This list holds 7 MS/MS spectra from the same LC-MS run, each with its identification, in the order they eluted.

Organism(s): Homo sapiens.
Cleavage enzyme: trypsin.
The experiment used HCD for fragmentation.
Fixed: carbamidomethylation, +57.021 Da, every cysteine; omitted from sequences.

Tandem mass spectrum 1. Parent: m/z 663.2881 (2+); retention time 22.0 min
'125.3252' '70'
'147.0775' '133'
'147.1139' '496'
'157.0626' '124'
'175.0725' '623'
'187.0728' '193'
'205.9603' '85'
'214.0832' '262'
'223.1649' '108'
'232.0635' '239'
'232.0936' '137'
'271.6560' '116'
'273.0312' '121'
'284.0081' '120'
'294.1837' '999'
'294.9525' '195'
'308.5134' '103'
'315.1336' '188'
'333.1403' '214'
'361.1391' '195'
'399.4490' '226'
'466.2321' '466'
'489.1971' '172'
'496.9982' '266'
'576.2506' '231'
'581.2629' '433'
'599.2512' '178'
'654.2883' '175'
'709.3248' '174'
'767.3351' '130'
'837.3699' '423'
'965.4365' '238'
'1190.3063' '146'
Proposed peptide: SSGEQQQN(deam)GDFK
Certainty: very high
Matched intensity: 76%
Peak identities: 294.1837 -> y2; 175.0725 -> b2; 147.1139 -> y1; 466.2321 -> y4; 581.2629 -> y5; 837.3699 -> y7; 214.0832 -> b3-18; 965.4365 -> y8; 576.2506 -> y10^2; 333.1403 -> a4; 361.1391 -> b4; 187.0728 -> int(GE); 315.1336 -> int(GEQ); 599.2512 -> b6-18; 654.2883 -> parent-18^2; 709.3248 -> y6; 489.1971 -> b5; 232.0936 -> b3; 147.0775 -> a2; 157.0626 -> b2-18

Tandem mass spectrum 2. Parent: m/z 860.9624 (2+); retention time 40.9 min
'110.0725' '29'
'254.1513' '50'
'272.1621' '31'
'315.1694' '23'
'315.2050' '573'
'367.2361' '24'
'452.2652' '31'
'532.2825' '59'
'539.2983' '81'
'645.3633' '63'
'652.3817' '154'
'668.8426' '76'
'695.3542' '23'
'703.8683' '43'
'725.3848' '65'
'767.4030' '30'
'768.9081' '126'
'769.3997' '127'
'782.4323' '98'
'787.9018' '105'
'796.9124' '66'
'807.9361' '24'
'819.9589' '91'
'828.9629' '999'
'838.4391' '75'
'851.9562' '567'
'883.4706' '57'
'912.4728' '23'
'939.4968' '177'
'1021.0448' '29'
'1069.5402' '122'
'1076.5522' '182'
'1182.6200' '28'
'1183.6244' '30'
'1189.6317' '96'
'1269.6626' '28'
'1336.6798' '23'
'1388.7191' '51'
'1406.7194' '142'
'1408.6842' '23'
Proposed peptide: ALSLM(ox)LHTADISHPAK
Certainty: very high
Matched intensity: 91%
Peak identities: 828.9629 -> parent-64^2; 315.2050 -> y3; 851.9562 -> parent-18^2; 1076.5522 -> y10; 939.4968 -> y9; 652.3817 -> y6; 1406.7194 -> b13; 768.9081 -> y14^2; 1069.5402 -> b10; 787.9018 -> b15^2; 782.4323 -> b7; 1189.6317 -> y11; 539.2983 -> y5; 668.8426 -> y12^2; 838.4391 -> y8; 725.3848 -> y13^2; 645.3633 -> b6; 532.2825 -> b5; 883.4706 -> b8; 1388.7191 -> b13-18; 254.1513 -> b3-18; 703.8683 -> b13^2; 452.2652 -> y4; 272.1621 -> b3; 767.4030 -> y7; 1183.6244 -> b11 13C; 110.0725 -> imm H; 1269.6626 -> b12; 1182.6200 -> b11; 367.2361 -> b4-18; 1336.6798 -> y12

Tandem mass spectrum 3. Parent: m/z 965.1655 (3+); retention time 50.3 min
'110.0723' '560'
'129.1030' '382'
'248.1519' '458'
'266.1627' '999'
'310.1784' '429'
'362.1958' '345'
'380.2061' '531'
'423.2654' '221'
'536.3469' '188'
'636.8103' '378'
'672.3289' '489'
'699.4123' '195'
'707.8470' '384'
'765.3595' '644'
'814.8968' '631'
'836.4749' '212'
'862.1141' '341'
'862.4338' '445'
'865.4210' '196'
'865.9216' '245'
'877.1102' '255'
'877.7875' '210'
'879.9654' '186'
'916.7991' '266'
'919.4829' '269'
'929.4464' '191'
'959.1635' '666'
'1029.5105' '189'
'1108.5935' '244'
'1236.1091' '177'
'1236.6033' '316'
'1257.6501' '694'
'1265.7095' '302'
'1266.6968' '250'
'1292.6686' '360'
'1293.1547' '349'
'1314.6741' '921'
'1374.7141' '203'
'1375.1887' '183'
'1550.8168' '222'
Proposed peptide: HKNPYHNLMHAADVTQTVHYLLYK
Certainty: very high
Matched intensity: 81%
Peak identities: 266.1627 -> b2; 1314.6741 -> y22^2; 1257.6501 -> y21^2; 959.1635 -> parent-18^3; 765.3595 -> b13^2; 814.8968 -> b14^2; 110.0723 -> imm H; 380.2061 -> b3; 672.3289 -> b11^2; 248.1519 -> b2-18; 310.1784 -> y2; 707.8470 -> b12^2; 129.1030 -> y1-18; 636.8103 -> b10^2; 1292.6686 -> b22^2; 362.1958 -> b3-18; 1236.6033 -> b21^2 13C; 1265.7095 -> y10; 919.4829 -> y23^3; 865.9216 -> b15^2 13C; 1550.8168 -> y13; 423.2654 -> y3; 836.4749 -> y6; 865.4210 -> b15^2; 699.4123 -> y5; 929.4464 -> b16^2; 1029.5105 -> b18^2; 536.3469 -> y4; 879.9654 -> y15^2; 1236.1091 -> b21^2

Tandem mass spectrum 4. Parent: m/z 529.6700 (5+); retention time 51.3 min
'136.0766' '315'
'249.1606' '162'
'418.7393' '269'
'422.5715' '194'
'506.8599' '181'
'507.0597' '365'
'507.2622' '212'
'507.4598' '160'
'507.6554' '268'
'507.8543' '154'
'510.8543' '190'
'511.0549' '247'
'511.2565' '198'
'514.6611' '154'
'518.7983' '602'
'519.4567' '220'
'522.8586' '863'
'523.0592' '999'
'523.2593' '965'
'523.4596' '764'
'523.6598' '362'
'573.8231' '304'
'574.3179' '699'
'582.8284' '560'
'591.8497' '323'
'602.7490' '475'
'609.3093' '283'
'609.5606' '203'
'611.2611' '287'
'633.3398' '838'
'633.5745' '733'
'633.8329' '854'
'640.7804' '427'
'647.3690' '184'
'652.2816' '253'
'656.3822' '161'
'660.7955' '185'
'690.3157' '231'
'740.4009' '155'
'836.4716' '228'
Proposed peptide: NPYHNLM(ox)HAADVTQTVHYLLYK
Certainty: high
Matched intensity: 32%
Peak identities: 574.3179 -> y9-17^2; 518.7983 -> y8^2; 582.8284 -> y9^2; 640.7804 -> b11^2; 507.0597 -> y21^5 13C; 136.0766 -> imm Y; 573.8231 -> y9-18^2; 418.7393 -> y6^2; 690.3157 -> b12^2; 836.4716 -> y6; 507.2622 -> y21^5 13C2; 422.5715 -> y10^3; 506.8599 -> y21^5; 507.4598 -> y21^5 13C3; 740.4009 -> y12^2

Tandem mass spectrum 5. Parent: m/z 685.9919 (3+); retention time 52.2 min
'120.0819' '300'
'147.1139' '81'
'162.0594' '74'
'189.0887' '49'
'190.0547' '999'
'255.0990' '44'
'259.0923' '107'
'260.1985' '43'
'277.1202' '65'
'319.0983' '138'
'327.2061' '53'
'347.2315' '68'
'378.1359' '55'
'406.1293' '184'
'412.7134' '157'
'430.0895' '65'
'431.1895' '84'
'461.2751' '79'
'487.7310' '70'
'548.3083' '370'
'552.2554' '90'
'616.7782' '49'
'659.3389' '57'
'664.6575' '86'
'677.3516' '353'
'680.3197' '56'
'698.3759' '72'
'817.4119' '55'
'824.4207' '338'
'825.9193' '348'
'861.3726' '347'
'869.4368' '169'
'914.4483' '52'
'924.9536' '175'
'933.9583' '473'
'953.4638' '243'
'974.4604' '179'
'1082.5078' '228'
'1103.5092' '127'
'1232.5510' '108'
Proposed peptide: (ac)-M(ox)ESPTKEIEEFESNSLK
Certainty: very high
Matched intensity: 98%
Peak identities: 190.0547 -> b1; 933.9583 -> y16^2; 548.3083 -> y5; 677.3516 -> y6; 825.9193 -> y14^2; 861.3726 -> b7; 824.4207 -> y7; 120.0819 -> imm F; 953.4638 -> y8; 1082.5078 -> y9; 406.1293 -> b3; 974.4604 -> b8; 924.9536 -> y16-18^2; 869.4368 -> y15^2; 412.7134 -> y7^2; 319.0983 -> b2; 1103.5092 -> b9; 1232.5510 -> b10; 259.0923 -> int(EE); 552.2554 -> b9^2; 664.6575 -> parent-64^3; 431.1895 -> b7^2; 147.1139 -> y1; 461.2751 -> y4; 162.0594 -> a1; 698.3759 -> int(PTKEIE); 487.7310 -> b8^2; 347.2315 -> y3; 277.1202 -> int(EF); 659.3389 -> y6-18; 680.3197 -> parent-17^3; 378.1359 -> a3; 817.4119 -> y14-17^2; 327.2061 -> int(PTK); 616.7782 -> b10^2; 255.0990 -> b2-64; 260.1985 -> y2

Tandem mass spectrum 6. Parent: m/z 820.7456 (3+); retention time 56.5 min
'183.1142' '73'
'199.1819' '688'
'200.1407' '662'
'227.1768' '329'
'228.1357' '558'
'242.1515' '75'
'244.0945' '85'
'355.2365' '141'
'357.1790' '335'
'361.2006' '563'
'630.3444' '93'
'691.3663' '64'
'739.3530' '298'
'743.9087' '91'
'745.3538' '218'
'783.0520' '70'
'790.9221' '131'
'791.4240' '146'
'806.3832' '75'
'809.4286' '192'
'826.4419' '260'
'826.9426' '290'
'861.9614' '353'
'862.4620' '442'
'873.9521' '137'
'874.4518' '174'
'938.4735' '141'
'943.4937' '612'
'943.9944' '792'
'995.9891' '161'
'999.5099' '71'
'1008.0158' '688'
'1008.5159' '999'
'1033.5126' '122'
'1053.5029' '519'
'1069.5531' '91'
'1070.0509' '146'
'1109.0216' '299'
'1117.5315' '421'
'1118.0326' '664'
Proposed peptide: LLQDDEEMNILINLSKDDWR
Certainty: very high
Matched intensity: 44%
Peak identities: 199.1819 -> a2; 1118.0326 -> y18^2 13C; 361.2006 -> y2; 1053.5029 -> y17^2; 1117.5315 -> y18^2; 357.1790 -> int(LQD); 227.1768 -> b2; 1109.0216 -> y18-17^2; 745.3538 -> y18^3; 809.4286 -> y13^2; 874.4518 -> y14^2 13C; 995.9891 -> y16^2; 355.2365 -> b3; 938.4735 -> y15^2; 873.9521 -> y14^2; 1033.5126 -> y8; 630.3444 -> y10^2; 743.9087 -> y12^2; 806.3832 -> y6; 783.0520 -> y19^3

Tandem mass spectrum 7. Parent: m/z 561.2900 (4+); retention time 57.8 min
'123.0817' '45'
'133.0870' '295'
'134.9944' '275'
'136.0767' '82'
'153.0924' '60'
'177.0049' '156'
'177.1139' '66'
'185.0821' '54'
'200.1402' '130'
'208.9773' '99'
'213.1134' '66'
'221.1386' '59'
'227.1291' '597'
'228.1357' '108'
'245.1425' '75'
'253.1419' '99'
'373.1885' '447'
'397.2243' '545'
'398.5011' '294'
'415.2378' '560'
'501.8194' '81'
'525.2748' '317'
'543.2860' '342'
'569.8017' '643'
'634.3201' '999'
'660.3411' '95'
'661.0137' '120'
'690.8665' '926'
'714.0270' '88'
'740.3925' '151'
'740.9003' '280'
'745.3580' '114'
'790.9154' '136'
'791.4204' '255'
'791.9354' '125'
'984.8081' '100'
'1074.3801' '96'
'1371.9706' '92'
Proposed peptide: NLEYAATVLESVYIDETRR
Certainty: high
Matched intensity: 45%
Peak identities: 634.3201 -> y10^2; 690.8665 -> y11^2; 569.8017 -> y9^2; 415.2378 -> y3-17; 791.4204 -> y13^2 13C; 740.3925 -> y12^2; 790.9154 -> y13^2; 200.1402 -> a2; 745.3580 -> b7-18; 228.1357 -> b2; 136.0767 -> imm Y